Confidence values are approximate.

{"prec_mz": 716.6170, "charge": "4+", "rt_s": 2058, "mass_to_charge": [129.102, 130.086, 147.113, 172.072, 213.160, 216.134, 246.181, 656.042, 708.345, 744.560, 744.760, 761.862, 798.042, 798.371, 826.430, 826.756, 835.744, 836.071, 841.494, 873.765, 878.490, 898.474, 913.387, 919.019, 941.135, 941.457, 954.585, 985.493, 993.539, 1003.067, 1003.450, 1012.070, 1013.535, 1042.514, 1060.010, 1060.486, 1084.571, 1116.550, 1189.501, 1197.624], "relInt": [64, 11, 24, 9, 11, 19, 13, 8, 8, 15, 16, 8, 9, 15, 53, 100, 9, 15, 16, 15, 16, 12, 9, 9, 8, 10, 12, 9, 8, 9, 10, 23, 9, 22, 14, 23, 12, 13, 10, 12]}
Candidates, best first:
1) GNSKPAAELYRDFMGRDPDAEALLVK, probability 0.60
Observed mass: 2862.439 Da
Assignments:
129.102	y(1)-18
130.086	y(1)-17
147.113	y(1)
172.072	b(2)
246.181	y(2)
798.042	b(22)(3+)
798.371	b(22)(3+) iso1
826.430	y(22)(3+)
835.744	b(23)(3+)
836.071	b(23)(3+) iso1

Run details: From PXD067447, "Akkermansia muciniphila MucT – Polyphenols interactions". Sample origin: Akkermansia muciniphila ATCC BAA-835. Sample conditions: strain: MucT (ATCC BAA-835); material: cells; medium: basal medium; treatment: vehicle control; time: 21 h. The sample was digested using trypsin. Instrument: Orbitrap Exploris 480 (fragmentation by HCD).